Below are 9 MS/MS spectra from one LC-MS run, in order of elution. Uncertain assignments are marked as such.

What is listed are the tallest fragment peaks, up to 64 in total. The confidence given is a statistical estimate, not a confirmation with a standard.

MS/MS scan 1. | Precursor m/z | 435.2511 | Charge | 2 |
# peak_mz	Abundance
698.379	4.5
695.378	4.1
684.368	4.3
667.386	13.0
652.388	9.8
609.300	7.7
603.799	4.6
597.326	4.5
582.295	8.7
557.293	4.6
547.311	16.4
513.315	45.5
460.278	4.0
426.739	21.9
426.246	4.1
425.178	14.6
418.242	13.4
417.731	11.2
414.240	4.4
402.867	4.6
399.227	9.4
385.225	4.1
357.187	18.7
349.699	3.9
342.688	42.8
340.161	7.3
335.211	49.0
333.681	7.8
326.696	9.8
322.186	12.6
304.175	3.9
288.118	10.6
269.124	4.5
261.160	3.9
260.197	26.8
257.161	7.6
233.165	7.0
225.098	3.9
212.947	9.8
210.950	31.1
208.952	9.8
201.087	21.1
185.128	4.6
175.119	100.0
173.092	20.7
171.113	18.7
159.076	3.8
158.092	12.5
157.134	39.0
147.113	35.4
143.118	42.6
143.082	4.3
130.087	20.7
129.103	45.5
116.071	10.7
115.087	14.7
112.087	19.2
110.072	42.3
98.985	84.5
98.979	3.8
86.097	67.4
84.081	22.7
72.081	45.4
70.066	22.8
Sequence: AERPQLR (prob. 0.25)
Neutral mass: 868.488 Da
Annotation: 175.12 y1; 513.32 y4; 257.16 y4^2; 335.21 y5^2; 201.09 b2; 357.19 b3; 582.30 b5; 695.38 b6; 158.09 y1-NH3; 652.39 y5-NH3; 326.70 y5-NH3^2; 340.16 b3-NH3; 173.09 a2; 667.39 a6; 426.25 precursor-H2O^2; 426.74 precursor-NH3^2; 70.07 P immonium; 86.10 L/I immonium; 112.09 R-NH3 immonium

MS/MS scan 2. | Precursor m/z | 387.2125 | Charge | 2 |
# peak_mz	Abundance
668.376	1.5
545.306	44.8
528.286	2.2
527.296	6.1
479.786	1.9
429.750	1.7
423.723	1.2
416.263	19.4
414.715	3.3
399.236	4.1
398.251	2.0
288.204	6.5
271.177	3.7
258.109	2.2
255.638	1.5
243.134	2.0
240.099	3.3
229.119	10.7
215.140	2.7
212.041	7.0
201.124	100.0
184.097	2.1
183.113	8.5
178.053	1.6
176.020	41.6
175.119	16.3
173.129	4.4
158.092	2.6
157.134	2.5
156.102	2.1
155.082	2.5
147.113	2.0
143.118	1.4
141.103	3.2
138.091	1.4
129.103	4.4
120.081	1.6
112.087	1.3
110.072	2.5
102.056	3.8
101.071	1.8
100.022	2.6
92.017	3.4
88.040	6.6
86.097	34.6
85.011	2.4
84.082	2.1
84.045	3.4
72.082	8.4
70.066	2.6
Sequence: LDGAEIR (prob. 0.30)
Neutral mass: 772.410 Da
Annotation: 175.12 y1; 288.20 y2; 545.31 y5; 229.12 b2; 158.09 y1-NH3; 271.18 y2-NH3; 399.24 y3-H2O; 527.30 y5-H2O; 528.29 y5-NH3; 201.12 a2; 215.14 internal EI-CO; 240.10 internal GAE-H2O; 243.13 internal EI; 258.11 internal GAE; 84.05 E-H2O immonium; 86.10 L/I immonium; 88.04 D immonium; 102.06 E immonium; 112.09 R-NH3 immonium

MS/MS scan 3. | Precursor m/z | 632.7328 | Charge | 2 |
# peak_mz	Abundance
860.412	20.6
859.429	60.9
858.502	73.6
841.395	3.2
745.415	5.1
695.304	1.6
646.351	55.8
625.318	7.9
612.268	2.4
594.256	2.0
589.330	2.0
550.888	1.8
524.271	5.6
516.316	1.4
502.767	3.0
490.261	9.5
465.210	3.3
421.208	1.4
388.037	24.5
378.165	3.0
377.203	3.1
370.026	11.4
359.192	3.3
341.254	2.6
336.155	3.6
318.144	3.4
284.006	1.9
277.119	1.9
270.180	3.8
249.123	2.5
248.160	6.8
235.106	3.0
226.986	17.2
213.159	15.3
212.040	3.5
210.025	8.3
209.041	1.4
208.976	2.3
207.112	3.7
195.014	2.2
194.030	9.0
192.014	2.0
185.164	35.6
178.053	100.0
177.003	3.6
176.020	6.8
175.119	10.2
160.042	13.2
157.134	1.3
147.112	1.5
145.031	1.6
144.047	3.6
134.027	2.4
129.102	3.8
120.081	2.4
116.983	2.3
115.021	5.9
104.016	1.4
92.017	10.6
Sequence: unassigned
Neutral mass: 1263.451 Da

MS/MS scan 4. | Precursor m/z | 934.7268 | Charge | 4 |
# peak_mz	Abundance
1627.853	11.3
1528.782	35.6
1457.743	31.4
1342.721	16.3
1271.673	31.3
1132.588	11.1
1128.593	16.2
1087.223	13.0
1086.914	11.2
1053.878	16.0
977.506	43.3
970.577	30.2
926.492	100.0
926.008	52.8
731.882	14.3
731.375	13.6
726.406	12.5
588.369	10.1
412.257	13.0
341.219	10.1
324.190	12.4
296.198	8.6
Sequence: unidentified
Neutral mass: 3734.878 Da

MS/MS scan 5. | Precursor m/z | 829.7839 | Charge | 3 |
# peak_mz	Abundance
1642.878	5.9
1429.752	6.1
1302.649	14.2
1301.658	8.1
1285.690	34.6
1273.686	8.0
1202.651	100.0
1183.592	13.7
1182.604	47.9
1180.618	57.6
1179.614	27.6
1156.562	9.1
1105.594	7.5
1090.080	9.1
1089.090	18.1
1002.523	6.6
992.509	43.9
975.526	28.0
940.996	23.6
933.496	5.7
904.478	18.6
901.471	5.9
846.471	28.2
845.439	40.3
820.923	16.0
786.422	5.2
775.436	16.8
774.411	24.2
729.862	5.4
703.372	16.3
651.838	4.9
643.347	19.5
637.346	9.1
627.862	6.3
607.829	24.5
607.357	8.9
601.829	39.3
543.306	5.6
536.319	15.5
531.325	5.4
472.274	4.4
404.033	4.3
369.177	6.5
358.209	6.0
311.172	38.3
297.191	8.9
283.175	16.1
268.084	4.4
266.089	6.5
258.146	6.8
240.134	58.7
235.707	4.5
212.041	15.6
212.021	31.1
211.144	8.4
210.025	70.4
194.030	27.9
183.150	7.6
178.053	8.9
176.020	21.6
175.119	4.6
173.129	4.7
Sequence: unknown
Neutral mass: 2486.330 Da

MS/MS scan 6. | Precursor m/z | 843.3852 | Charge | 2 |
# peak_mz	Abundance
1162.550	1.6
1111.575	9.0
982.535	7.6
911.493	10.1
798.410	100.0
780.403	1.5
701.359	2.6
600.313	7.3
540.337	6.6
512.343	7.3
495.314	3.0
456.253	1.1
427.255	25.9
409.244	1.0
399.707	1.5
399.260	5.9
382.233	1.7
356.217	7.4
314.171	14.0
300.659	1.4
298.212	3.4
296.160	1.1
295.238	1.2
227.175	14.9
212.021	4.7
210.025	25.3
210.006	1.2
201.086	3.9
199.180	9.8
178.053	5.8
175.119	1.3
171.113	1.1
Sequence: IAGAEFFEGEGSRC[+57.0215]R (prob. 0.60)
Neutral mass: 1684.756 Da
Annotation: 175.12 y1

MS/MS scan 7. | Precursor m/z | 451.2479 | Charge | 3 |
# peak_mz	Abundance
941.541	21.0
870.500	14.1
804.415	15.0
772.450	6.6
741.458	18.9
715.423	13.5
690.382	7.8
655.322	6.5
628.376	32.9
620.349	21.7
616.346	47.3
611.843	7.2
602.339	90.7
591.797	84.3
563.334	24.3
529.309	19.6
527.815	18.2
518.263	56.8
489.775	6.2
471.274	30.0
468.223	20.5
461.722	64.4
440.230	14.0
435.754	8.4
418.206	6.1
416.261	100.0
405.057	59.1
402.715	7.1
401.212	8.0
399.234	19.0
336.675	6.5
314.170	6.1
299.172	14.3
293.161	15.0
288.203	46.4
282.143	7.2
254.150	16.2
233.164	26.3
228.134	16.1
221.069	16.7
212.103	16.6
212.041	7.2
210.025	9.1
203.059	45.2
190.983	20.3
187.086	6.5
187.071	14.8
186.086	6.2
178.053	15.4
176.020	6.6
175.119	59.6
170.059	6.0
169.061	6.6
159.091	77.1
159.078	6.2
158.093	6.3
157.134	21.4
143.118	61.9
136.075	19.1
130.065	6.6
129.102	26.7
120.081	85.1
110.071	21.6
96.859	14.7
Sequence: no peptide assigned
Neutral mass: 1350.722 Da
Some peaks fit a peptide that may have been co-isolated: LNALAEIVKPER, 3+, precursor 451.60. Ions: 175.12 y1; 228.13 b2; 299.17 b3; 401.21 y3; 529.31 y4; 628.38 y5; 741.46 y6; 870.50 y7; 941.54 y8

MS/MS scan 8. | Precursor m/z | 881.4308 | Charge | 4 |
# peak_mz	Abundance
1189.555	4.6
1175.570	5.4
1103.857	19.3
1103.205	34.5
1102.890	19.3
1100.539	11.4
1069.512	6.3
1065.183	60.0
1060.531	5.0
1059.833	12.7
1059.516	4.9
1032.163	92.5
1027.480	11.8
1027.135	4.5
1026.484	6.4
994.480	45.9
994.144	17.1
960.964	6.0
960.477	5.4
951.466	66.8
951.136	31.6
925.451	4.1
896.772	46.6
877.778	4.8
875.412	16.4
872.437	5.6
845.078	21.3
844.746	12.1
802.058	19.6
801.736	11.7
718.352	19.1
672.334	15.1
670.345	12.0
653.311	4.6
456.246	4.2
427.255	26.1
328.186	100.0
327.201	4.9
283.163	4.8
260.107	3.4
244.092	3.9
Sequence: no peptide assigned
Neutral mass: 3521.694 Da
Some peaks fit a peptide that may have been co-isolated: DVLVNEYGVEGGRVNAVGYGESRPVADNATAEGR, 4+, precursor 880.93. Ions: 328.19 b3; 427.26 b4; 670.35 b6; 718.35 y7; 1100.54 y11

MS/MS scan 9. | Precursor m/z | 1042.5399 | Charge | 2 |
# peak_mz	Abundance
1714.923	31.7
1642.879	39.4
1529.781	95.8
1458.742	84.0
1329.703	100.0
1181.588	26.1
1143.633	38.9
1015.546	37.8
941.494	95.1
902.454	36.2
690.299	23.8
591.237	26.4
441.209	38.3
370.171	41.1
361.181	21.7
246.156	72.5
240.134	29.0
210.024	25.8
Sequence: unidentified
Neutral mass: 2083.065 Da

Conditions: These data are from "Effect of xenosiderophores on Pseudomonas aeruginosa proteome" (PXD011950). The sample is from Pseudomonas aeruginosa PAO1. Sample details: strain: PAO1; material: cell lysate; medium: iron-starvation medium. Protein cleavage by trypsin. The mass spectrometer was Q Exactive.